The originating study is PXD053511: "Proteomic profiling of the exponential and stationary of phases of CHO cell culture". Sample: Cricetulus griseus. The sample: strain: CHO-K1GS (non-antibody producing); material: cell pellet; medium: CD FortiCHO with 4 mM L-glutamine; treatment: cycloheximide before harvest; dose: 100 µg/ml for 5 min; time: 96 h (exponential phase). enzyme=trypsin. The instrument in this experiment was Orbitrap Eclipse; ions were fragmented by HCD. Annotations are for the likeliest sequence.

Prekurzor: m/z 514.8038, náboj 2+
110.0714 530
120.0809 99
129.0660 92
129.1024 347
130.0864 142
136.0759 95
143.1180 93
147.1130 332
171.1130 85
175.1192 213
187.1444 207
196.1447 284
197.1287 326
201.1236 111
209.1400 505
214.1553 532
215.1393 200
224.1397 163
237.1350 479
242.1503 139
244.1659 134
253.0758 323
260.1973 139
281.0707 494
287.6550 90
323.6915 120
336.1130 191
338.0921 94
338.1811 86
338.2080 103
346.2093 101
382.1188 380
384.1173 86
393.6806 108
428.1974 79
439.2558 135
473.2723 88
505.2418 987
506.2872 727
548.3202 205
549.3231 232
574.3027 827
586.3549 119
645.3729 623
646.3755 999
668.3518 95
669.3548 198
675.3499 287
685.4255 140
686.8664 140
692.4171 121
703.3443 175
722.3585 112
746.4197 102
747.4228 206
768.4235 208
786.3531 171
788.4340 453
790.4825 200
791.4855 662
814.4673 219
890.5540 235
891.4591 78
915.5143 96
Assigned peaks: y1-H2O 129.1024, y1-NH3 130.0864, y1 147.1130, a2 187.1444, b2-H2O 197.1287, b2 215.1393, y2 244.1659, y5 473.2723, precursor-NH3(2+) 506.2872, y6 586.3549, y7 685.4255, y8 814.4673, y9 915.5143
Putative IDs: {"LTEVIASAPK": 0.99}
Formula: C46H81N11O15; Share of listed intensity explained: 19%; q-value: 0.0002; Source protein: Ribosome quality control complex subunit NEMF (LOC100771080, A0A8C2MHG6); Order not shown by the fragments: A6-A8
Probable co-eluting peptide: QILTPMAQK (2+, m/z 515.29): b2 242.1503, y3 346.2093, y5 574.3027, y6 675.3499, y7 788.4340